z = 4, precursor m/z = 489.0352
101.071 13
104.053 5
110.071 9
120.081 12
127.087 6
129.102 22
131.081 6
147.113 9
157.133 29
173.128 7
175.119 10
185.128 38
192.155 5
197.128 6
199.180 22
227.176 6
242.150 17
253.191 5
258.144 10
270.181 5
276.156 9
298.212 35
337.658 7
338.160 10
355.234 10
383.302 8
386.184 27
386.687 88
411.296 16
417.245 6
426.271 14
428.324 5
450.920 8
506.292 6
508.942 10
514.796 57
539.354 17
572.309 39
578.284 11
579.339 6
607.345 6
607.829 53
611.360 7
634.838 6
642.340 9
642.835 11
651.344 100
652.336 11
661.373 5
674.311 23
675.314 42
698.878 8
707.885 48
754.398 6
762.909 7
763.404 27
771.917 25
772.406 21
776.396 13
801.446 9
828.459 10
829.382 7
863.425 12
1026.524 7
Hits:
1. IALIQLSADARPSVNKEK [confident, 99%]
Mods: none
Molecular formula: C85H149N25O27
Theoretical neutral mass: 1952.1055 Da
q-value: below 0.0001
Source protein: Nitrilase/cyanide hydratase and apolipoprotein N-acyltransferase (Amuc_2118, B2UPP9)
Precursor neutral mass: 1952.112 Da
Order not shown by the fragments: I1-A2, A10-R11, P12-K16
Explained peaks:
101.071 13 imm(Q)
104.053 5 n/a
110.071 9 n/a
120.081 12 n/a
127.087 6 n/a
129.102 22 y1-H2O
131.081 6 n/a
147.113 9 y1
157.133 29 a2
173.128 7 n/a
175.119 10 n/a
185.128 38 b2
192.155 5 n/a
197.128 6 n/a
199.180 22 LI-CO internal
227.176 6 LI internal
242.150 17 IQ internal
253.191 5 n/a
258.144 10 y2-H2O
270.181 5 n/a
276.156 9 y2
298.212 35 b3
337.658 7 n/a
338.160 10 n/a
355.234 10 LIQ internal
383.302 8 a4
386.184 27 n/a
386.687 88 n/a
411.296 16 b4
417.245 6 n/a
426.271 14 ALIQ internal
428.324 5 n/a
450.920 8 n/a
506.292 6 n/a
508.942 10 n/a
514.796 57 y9++
539.354 17 b5
572.309 39 y10++
578.284 11 n/a
579.339 6 n/a
607.345 6 n/a
607.829 53 y11++
611.360 7 n/a
634.838 6 n/a
642.340 9 y12-H2O++
642.835 11 y12-NH3++
651.344 100 y12++
652.336 11 n/a
661.373 5 n/a
674.311 23 n/a
675.314 42 n/a
698.878 8 y13-H2O++
707.885 48 y13++
754.398 6 n/a
762.909 7 y14-H2O++
763.404 27 y14-NH3++
771.917 25 y14++
772.406 21 n/a
776.396 13 n/a
801.446 9 y7
828.459 10 y15++
829.382 7 n/a
863.425 12 n/a
1026.524 7 n/a

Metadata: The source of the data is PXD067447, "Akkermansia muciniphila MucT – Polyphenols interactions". Material from Akkermansia muciniphila ATCC BAA-835 was analysed. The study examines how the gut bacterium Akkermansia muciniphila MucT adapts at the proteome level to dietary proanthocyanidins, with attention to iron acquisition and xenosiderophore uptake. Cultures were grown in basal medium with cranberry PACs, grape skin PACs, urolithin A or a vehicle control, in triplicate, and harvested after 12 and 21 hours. Experimental condition: strain: MucT (ATCC BAA-835); material: cells; medium: basal medium; treatment: vehicle control; time: 21 h. Protease for the digest: trypsin. Fragment spectra were generated by HCD and measured on Orbitrap Exploris 480.